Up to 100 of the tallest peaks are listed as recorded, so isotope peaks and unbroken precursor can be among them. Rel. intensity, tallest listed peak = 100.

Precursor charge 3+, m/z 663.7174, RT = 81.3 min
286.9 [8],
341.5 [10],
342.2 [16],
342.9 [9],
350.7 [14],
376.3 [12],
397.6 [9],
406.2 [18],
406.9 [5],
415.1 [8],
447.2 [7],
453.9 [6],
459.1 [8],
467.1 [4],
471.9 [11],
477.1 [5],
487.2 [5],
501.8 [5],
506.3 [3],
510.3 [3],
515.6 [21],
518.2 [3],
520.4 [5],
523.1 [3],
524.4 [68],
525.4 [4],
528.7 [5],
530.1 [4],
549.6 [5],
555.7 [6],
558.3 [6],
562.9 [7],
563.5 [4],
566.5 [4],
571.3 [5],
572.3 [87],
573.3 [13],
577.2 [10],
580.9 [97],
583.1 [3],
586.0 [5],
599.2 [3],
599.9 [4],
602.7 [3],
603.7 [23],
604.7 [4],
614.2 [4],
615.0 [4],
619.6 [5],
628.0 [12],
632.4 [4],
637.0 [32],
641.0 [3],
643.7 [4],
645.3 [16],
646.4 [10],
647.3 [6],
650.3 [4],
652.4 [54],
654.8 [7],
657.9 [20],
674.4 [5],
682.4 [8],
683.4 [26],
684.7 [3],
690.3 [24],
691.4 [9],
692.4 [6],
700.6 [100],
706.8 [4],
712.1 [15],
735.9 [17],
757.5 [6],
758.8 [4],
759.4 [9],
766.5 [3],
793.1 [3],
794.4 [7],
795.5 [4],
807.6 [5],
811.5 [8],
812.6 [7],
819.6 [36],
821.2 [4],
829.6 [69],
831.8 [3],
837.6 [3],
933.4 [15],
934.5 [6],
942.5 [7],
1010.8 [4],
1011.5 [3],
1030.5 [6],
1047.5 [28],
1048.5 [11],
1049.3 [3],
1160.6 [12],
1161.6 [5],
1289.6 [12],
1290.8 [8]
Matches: {"[+229.1629]-ISFLENNLEQLT[-18.0106]K[+229.1629]": "85%"}
Calculated mass: 1988.1348 Da
Cleavages seen: 9 of 12
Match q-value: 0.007
Observed mass: 1988.130 Da
Residues whose order the peaks leave open: I1-F3, L11-T12
Explained peaks: y4 or b10-H2O²⁺ at 700.6, b8²⁺ at 580.9, y3 at 572.3, y5 at 829.6, b7²⁺ at 524.4, b5 at 819.6, b7 at 1047.5, y4-NH3 at 683.4, b4 at 690.3, precursor-H2O³⁺ at 657.9, b9²⁺ at 645.3, b6 at 933.4, y4²⁺ at 350.7, y3 iso1 at 573.3, y1 at 376.3, b9 at 1289.6, b8 at 1160.6, y6²⁺ at 471.9, b7 iso1 at 1048.5, b3 at 577.2, b4 iso1 at 691.4, y4-H2O at 682.4, b9 iso1 at 1290.8, y6 at 942.5, b6 iso1 at 934.5, y7²⁺ at 528.7, y8²⁺ at 586.0, b8 iso1 at 1161.6, y9²⁺ at 650.3

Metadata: The sample under study is from Homo sapiens. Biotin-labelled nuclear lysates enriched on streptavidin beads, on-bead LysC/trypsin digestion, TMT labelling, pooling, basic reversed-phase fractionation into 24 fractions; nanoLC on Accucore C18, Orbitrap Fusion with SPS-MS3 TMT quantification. Sample details: material: nuclear lysate; extract: streptavidin enrichment of biotin-tagged chromatin proteins. Enzyme used for proteolysis: trypsin. MS/MS on LTQ Orbitrap, fragmentation by CID. Fragments were measured at unit resolution, so match them within 0.5 m/z.